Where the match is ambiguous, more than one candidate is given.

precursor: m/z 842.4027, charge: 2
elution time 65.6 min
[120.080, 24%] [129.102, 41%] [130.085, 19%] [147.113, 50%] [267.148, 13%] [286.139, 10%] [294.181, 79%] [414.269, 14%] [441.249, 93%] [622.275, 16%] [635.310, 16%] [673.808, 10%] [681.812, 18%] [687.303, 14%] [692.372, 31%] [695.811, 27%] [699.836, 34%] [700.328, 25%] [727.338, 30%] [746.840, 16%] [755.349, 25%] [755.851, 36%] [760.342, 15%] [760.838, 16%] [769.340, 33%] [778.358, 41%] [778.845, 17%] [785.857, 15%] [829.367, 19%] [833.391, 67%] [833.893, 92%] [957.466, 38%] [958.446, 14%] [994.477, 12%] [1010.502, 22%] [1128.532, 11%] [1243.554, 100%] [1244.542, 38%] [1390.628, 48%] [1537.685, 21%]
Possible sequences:
* LGDEEREKGNDFFK [uncertain, 50%]
* IGDEEREKGNDFFK [uncertain, 50%]
I/L variants: identical fragment masses.
Neutral mass: 1682.791 Da
Ions assigned for the first candidate:
immonium F	120.080
y(1)-H2O	129.102
y(1)-NH3	130.085
y(1)	147.113
b(3)	286.139
y(2)	294.181
y(3)	441.249
b(11)²⁺	622.275
y(10)²⁺	635.310
b(12)-NH3²⁺	687.303
b(12)²⁺	695.811
y(11)²⁺	699.836
b(6)	700.328
y(6)	727.338
b(13)-H2O²⁺	760.342
b(13)-NH3²⁺	760.838
b(13)²⁺	769.340
y(13)²⁺	785.857
b(7)	829.367
precursor-H2O²⁺	833.391
precursor-NH3²⁺	833.893
b(8)	957.466
b(10)	1128.532
b(11)	1243.554
b(12)	1390.628
b(13)	1537.685

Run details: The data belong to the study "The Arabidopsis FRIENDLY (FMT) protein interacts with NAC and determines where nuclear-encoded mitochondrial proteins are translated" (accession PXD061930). The material is from Arabidopsis thaliana. Experimental condition: material: seedlings; time: 8 days growth, 6 h biotin labelling; medium: liquid medium; extract: streptavidin-purified biotinylated proteins, on-bead trypsin digest. Peptides were produced with trypsin as the protease. The instrument was Q Exactive Plus.